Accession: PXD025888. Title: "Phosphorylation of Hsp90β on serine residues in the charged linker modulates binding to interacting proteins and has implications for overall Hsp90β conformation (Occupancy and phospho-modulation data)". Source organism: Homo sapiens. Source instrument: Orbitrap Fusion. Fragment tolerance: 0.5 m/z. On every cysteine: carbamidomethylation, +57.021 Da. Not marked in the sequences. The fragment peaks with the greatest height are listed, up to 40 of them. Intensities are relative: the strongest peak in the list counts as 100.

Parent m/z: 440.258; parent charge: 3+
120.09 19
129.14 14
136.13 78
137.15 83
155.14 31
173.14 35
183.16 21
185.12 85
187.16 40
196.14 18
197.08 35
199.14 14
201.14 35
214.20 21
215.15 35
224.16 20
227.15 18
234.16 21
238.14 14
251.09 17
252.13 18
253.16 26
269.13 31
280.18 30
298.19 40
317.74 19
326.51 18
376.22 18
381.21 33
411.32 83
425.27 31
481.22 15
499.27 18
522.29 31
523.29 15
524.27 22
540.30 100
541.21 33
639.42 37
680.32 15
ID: K(+8.01)K(+8.01)DYEVELLR(+10.01)
Match probability: 99%
Next best: none in contention
Modifications: a heavy SILAC label on K1, a heavy SILAC label on K2 and a heavy SILAC label on R10
Monoisotopic mass: 1317.7503 Da
Matched intensity: 47%
Cleavages seen: 6 of 9
Protein match: Nucleolar transcription factor 1 (UBTF, P17480)
Position in protein: 351-360
Protein's organism: Homo sapiens
Fragment matches: 185.12 y1, 298.19 y2, 411.32 y3, 540.30 y4, 639.42 y5, 524.27 y8(2+), 137.15 b2(2+), 680.32 b5, 280.18 y2-H2O, 136.13 Y immonium, 541.21 y4+i